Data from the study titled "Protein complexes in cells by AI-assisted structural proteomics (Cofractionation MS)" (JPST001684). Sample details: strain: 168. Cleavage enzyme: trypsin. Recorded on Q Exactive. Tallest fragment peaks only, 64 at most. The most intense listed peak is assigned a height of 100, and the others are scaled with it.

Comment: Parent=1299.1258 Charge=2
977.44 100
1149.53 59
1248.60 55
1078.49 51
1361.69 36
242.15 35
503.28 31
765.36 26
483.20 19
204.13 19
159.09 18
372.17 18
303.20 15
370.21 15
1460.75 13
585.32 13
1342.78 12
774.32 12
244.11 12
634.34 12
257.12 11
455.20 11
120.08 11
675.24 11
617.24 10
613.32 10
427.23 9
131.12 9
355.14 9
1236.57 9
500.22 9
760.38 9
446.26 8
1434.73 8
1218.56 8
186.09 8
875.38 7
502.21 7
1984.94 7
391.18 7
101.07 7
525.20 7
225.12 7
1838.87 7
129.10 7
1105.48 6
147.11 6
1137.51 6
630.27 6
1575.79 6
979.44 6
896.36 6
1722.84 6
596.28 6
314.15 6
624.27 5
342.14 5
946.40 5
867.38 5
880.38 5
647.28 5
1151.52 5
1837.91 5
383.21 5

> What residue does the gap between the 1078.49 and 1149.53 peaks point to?
The spacing comes out at 71.04. That corresponds to alanine (A), residue mass 71.04.

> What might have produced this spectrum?
1. IQQGWFDFDVIVATPDMMGE[Methyl]VGK [0.90]

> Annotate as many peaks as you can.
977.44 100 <y9>
1149.53 59 <y11>
1248.60 55 <y12>
1078.49 51 <y10>
1361.69 36 <y13>
242.15 35 <b2>
503.28 31 <y5>
765.36 26 <y7>
483.20 19 <?>
204.13 19 <y2>
159.09 18 <W immonium>
372.17 18 <int. QGW>
303.20 15 <y3>
370.21 15 <b3>
1460.75 13 <y14>
585.32 13 <a5>
1342.78 12 <?>
774.32 12 <?>
244.11 12 <int. GW>
634.34 12 <?>
257.12 11 <int. QQ>
455.20 11 <?>
120.08 11 <F immonium>
675.24 11 <int. PDMMGE[Methyl]>
617.24 10 <?>
613.32 10 <b5>
427.23 9 <b4>
131.12 9 <?>
355.14 9 <?>
1236.57 9 <b10>
500.22 9 <int. QQGW>
760.38 9 <b6>
446.26 8 <y4>
1434.73 8 <?>
1218.56 8 <b10-H2O>
186.09 8 <int. QG>
875.38 7 <?>
502.21 7 <?>
1984.94 7 <y18>
391.18 7 <int. GWF>
101.07 7 <Q immonium>
525.20 7 <int. FDFD>
225.12 7 <b2-NH3>
1838.87 7 <?>
129.10 7 <y1-H2O>
1105.48 6 <?>
147.11 6 <y1>
1137.51 6 <b9>
630.27 6 <?>
1575.79 6 <y15>
979.44 6 <?>
896.36 6 <?>
1722.84 6 <y16>
596.28 6 <b5-NH3>
314.15 6 <int. QQG>
624.27 5 <?>
342.14 5 <?>
946.40 5 <?>
867.38 5 <?>
880.38 5 <y8>
647.28 5 <?>
1151.52 5 <?>
1837.91 5 <?>
383.21 5 <?>

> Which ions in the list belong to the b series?
b2, b3, b4, b5, b6, b9 and b10.

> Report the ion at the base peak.
The ion observed at m/z 977.44 is y9. It represents the last 9 residues (PDMMGEVGK), charge 1+.